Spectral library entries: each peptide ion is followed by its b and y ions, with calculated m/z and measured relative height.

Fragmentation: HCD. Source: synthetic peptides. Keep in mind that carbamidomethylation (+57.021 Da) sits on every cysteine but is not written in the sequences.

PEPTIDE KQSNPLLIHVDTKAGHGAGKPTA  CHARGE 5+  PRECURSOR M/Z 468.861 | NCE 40
191.10 | 14.9% y2
257.16 | 11.6% b2
278.15 | 2.8% b5++
288.16 | 77.3% y3
344.19 | 13.2% b3
365.87 | 6.0% y12+++
369.70 | 15.6% y8++
398.21 | 9.2% y9++
404.21 | 1.5% y13+++
416.25 | 3.3% y4
433.73 | 13.5% y10++
458.24 | 100.0% b4
473.27 | 7.7% y5
482.92 | 33.5% y15+++
492.28 | 2.3% b13+++
497.78 | 6.5% y11++
520.61 | 4.5% y16+++
544.31 | 4.3% y6
548.30 | 10.3% y12++
555.29 | 16.5% b5
601.33 | 17.6% y7
605.81 | 14.8% y13++
623.34 | 5.2% b18+++
623.35 | 5.2% b11++
655.35 | 12.4% y14++
668.37 | 7.0% b6
723.88 | 6.1% y15++
781.46 | 1.6% b7
795.41 | 6.9% y9
866.45 | 5.6% y10
1210.62 | 1.7% y13

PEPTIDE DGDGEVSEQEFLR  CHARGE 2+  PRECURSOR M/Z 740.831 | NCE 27
173.06 | 8.5% b2
175.12 | 8.2% y1
288.08 | 13.6% b3
288.20 | 6.6% y2
345.10 | 8.9% b4
435.27 | 9.7% y3
454.73 | 0.6% y7++
474.15 | 30.5% b5
504.26 | 1.8% y8++
564.31 | 9.5% y4
568.78 | 0.3% y9++
573.22 | 12.6% b6
597.29 | 0.9% y10++
654.81 | 0.4% y11++
660.25 | 2.8% b7
683.32 | 0.6% y12++
692.37 | 16.4% y5
789.29 | 1.2% b8
821.42 | 18.2% y6
908.45 | 100.0% y7
917.35 | 0.8% b9
1007.52 | 54.7% y8
1046.39 | 1.3% b10
1136.56 | 6.9% y9
1193.58 | 9.5% y10
1306.54 | 0.4% b12
1308.61 | 0.8% y11

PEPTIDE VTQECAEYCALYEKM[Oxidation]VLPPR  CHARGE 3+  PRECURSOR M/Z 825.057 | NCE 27
175.12 | 6.4% y1
201.12 | 28.5% b2
329.18 | 13.0% b3
369.22 | 87.3% y3
428.76 | 5.7% y7++
458.22 | 18.9% b4
482.31 | 11.8% y4
493.28 | 5.1% y8++
574.81 | 19.9% y9++
581.38 | 5.8% y5
631.35 | 7.5% y10++
728.41 | 10.3% y6
746.89 | 27.1% y12++
828.42 | 50.0% y13++
856.51 | 6.9% y7
892.94 | 41.6% y14++
928.46 | 68.8% y15++
985.55 | 9.1% y8
1008.47 | 78.7% y16++
1072.99 | 100.0% y17++
1137.02 | 36.0% y18++
1148.61 | 14.6% y9
1187.55 | 11.2% y19++
1261.70 | 8.4% y10

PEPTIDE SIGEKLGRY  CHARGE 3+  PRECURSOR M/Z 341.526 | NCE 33
182.08 | 9.8% y1
201.12 | 5.1% b2
318.70 | 14.8% y5++
338.18 | 3.1% y2
395.20 | 57.5% y3
411.73 | 8.5% y7++
508.29 | 100.0% y4
636.38 | 34.6% y5
765.43 | 2.0% y6
822.45 | 4.9% y7

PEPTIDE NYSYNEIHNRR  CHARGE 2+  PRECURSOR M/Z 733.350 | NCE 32
175.12 | 100.0% y1
278.11 | 71.4% b2
331.22 | 8.5% y2
348.21 | 22.1% y5++
365.15 | 29.4% b3
445.26 | 13.4% y3
469.75 | 20.3% y7++
551.28 | 13.7% y8++
582.32 | 11.0% y4
594.80 | 31.3% y9++
646.29 | 12.7% b10++
676.33 | 24.1% y10++
695.41 | 24.1% y5
771.29 | 19.2% b6
824.45 | 7.9% y6
938.49 | 8.4% y7
1021.44 | 8.7% b8
1291.58 | 32.0% b10